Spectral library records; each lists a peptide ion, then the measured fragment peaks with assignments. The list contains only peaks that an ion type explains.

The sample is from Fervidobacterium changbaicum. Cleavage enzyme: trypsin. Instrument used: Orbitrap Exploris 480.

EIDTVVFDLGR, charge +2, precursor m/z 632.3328
120.081	11	Imm-F
175.119	12	y1
189.087	11	int. DT-CO
199.072	9	int. DT-H2O
215.139	83	a2
217.082	7	int. DT
225.124	21	b2-H2O
232.139	9	y2
243.135	8	b2
298.141	8	int. DTV-H2O
316.151	7	int. DTV
340.148	14	b3-H2O
345.224	43	y3
441.198	32	b4-H2O
443.225	6	y4-NH3
459.208	7	b4
460.253	15	y4
540.266	6	b5-H2O
607.320	48	y5
706.389	100	y6
805.454	38	y7
906.507	28	y8
1003.519	6	y9-H2O
1021.531	67	y9
Reliability: very high

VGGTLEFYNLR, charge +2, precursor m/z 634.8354
120.081	53	Imm-F
129.102	24	a2
136.075	36	Imm-Y
157.097	19	b2
175.119	27	y1
187.143	13	int. TL-CO
214.119	12	b3
215.139	8	int. TL
216.098	16	int. GGT
297.155	10	b4-H2O
315.168	9	b4
402.243	10	y3
565.310	22	y4
712.375	61	y5
841.419	100	y6
954.502	33	y7
1055.546	9	y8
1112.571	15	y9
1169.593	38	y10
Reliability: very high

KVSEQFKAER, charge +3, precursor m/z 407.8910
120.081	43	Imm-F
175.119	57	y1
189.087	25	int. SE-CO
217.082	18	int. SE
304.163	14	y2
345.139	15	int. SEQ
375.199	78	y3
380.709	20	y6-H2O^2
381.203	28	y6-NH3^2
389.715	10	y6^2
402.216	24	precursor-NH3^3
454.236	16	y7^2
489.243	12	y8-NH3^2
497.752	100	y8^2
503.295	50	y4
547.286	51	y9^2
650.365	54	y5
761.398	14	y6-NH3
778.419	39	y6
907.468	19	y7
994.495	16	y8
Reliability: very high

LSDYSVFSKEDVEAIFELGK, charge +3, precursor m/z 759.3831
120.081	100	Imm-F
129.102	84	y1-H2O
136.076	73	Imm-Y
173.129	75	a2
187.108	34	y2-NH3
201.124	65	b2
204.135	54	y2
251.103	36	int. YS
298.142	30	b3-H2O
316.150	58	b3
317.219	73	y3
446.254	25	y4
593.328	63	y5
706.417	33	y6
777.460	48	y7
806.411	44	y14^2
855.942	35	y15^2
899.474	34	y16^2
906.479	43	y8
1120.591	27	y10
1249.612	41	y11
Reliability: very high